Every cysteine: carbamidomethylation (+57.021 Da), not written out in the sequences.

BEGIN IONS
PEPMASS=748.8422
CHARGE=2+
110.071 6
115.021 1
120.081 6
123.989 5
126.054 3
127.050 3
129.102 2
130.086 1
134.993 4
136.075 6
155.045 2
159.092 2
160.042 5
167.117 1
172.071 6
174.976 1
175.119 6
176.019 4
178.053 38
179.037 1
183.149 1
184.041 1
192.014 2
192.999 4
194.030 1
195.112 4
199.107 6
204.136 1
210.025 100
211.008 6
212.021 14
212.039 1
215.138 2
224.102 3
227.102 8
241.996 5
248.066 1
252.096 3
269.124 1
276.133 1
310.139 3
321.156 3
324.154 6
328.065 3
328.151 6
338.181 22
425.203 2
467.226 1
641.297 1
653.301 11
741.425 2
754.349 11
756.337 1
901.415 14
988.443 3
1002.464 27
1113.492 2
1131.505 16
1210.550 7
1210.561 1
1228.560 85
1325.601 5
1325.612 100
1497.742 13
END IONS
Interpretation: GNPPETFTWEYR
Posterior probability: 99%
Modified residues: none; Calculated monoisotopic mass: 1495.6732 Da; Error: -2.2 ppm; Explained intensity: 60%; Bond coverage: 10 of 11; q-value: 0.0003; From protein: Bleomycin hydrolase (BLMH, Q13867); Precursor neutral mass: 1495.670 Da; Specificity: one end was not made by the enzyme; Order taken from the database: G1-N2
Explained peaks:
F immonium	120.081
Y immonium	136.075
b2-NH3	155.045
W immonium	159.092
internal PP-CO	167.117
b2	172.071
y1	175.119
internal PP	195.112
internal PE-CO	199.107
internal PE	227.102
b3-NH3	252.096
b3	269.124
internal PET-H2O	310.139
y2-NH3	321.156
internal PPE	324.154
internal PET	328.151
y2	338.181
internal PPET	425.203
y3	467.226
y4	653.301
y5	754.349
y6	901.415
y7	1002.464
y8-H2O	1113.492
y8	1131.505
y9-H2O	1210.550
y9	1228.560
y10	1325.612

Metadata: Biological source: Homo sapiens. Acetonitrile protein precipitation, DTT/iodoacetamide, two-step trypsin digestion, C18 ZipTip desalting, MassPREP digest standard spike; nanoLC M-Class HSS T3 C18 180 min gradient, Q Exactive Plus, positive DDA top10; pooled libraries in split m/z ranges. Recorded for this sample: material: eccrine sweat; clinical group: healthy. For digestion, trypsin was used. MS/MS acquired on Q Exactive Plus. These are deconvoluted peaks, so an ion of higher charge, the precursor included, can appear at its 1+ m/z.